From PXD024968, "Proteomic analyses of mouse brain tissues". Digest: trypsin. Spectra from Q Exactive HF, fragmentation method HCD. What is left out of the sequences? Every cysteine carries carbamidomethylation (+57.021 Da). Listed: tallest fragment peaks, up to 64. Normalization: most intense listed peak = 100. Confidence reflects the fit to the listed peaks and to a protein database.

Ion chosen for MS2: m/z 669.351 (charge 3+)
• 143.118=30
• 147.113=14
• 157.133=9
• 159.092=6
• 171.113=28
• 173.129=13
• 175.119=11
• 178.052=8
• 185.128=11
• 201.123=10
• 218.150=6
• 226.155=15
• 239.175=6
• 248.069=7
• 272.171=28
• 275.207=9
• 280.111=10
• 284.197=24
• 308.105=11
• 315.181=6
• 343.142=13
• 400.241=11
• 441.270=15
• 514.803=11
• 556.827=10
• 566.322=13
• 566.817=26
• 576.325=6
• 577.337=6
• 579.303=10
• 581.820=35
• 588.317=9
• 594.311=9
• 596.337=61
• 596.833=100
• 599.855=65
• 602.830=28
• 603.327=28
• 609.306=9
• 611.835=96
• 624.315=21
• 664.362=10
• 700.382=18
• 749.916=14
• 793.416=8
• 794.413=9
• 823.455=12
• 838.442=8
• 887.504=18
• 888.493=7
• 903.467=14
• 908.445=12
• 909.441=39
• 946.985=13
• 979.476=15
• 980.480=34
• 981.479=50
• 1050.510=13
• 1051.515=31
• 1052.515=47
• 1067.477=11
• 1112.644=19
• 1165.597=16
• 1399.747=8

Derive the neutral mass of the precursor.
Subtract 1.00728 from the m/z and multiply the result by 3: 2005.031 Da.

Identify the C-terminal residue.
It is lysine (K).

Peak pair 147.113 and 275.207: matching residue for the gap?
Subtraction gives 128.094, which matches the residue mass of lysine (K) (128.095).

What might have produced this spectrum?
LSCFVTGEPKPETVWKK (99%)

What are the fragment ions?
y1 147.113, immonium W 159.092, a2 173.129, b2 201.123, y4-17(2+) 272.171, y2 275.207, b3-18 343.142, y9(2+) 556.827, y12(2+) 700.382, y13(2+) 749.916, y14(2+) 823.455, y7 887.504, y15(2+) 903.467, y16(2+) 946.985, y9 1112.644, y12 1399.747

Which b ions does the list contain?
b2.

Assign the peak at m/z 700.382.
Assignment for m/z 700.382: y12(2+), i.e. the last 12 residues (TGEPKPETVWKK), charge 2+.

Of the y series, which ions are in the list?
y1, y2, y7, y9, y12, y13, y14, y15 and y16.